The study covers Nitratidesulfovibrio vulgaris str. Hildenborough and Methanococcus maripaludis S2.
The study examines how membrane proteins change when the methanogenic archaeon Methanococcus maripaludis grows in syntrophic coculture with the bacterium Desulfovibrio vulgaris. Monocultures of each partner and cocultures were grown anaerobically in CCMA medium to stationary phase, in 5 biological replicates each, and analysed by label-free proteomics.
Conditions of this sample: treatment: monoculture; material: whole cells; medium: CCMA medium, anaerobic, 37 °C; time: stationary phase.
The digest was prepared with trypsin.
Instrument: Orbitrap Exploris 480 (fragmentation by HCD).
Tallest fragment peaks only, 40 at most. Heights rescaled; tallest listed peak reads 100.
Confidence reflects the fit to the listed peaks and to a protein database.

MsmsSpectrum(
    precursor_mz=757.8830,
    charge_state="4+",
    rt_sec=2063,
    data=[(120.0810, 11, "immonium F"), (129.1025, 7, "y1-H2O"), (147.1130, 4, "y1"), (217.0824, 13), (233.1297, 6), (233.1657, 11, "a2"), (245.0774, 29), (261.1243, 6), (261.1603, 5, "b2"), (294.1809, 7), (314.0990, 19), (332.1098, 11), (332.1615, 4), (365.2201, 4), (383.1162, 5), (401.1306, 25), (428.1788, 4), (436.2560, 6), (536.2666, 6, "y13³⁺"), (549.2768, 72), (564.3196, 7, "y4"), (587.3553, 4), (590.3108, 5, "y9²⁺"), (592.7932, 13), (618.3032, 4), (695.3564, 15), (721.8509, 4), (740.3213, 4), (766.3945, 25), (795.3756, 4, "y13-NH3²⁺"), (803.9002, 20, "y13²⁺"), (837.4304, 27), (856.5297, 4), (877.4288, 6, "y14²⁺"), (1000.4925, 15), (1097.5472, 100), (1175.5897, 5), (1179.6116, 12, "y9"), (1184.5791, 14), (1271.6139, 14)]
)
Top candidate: IFSGLNKEEGVTFPDNTPEFIERFNK (weak)
Observed mass: 3027.503 Da
Likely co-fragmented peptide: DESSPYAAMQAAFK/2 at m/z 758.34, with b2 245.0774, y2 294.1809, b3 332.1098, y3 365.2201, y4 436.2560, y6 695.3564, y7 766.3945, y8 837.4304, y9 1000.4925, y10 1097.5472, y11 1184.5791, y12 1271.6139